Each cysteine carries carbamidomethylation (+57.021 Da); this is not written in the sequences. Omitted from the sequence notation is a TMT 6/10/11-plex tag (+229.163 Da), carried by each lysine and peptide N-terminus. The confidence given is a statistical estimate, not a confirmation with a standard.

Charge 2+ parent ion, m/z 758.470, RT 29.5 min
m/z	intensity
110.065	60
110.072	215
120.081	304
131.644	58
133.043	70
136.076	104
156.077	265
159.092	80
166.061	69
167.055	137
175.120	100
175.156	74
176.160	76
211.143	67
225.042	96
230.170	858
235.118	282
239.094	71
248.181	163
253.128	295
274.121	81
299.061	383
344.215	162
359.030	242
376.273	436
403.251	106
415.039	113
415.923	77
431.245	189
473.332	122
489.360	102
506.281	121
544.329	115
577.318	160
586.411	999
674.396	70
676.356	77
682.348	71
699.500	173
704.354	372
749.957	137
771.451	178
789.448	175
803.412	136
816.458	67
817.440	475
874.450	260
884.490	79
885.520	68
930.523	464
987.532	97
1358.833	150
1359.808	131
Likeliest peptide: NSICIIPLK, 0.99
Elemental formula: C63[13C]8H124N14[15N]2O17S; Monoisotopic mass: 1514.9260 Da; From protein: U3 small nucleolar RNA-interacting protein 2 (RRP9, A0A8V1AIT4); Taxon: Gallus gallus; Observed mass: 1514.925 Da
Identified fragments: y3+ (586.411) | tag ion (230.170) | b5+ (817.440) | b6+ (930.523) | y1+ (376.273) | b4+ (704.354) | b2+ (431.245) | a5+ (789.448) | y4+ (699.500) | b1+ (344.215) | prec-NH3++ (749.957) | b3+ (544.329) | a2+ (403.251) | y2+ (489.360) | Imm-C(cam) (133.043)

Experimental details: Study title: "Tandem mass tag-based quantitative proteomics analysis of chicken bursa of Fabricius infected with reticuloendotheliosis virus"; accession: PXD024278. Biological source: Gallus gallus. Experimental condition: strain: specific-pathogen-free chicken; material: bursa of Fabricius; fraction: 5. Cleavage enzyme: trypsin. Fragment spectra were generated by HCD and measured on Q Exactive Plus.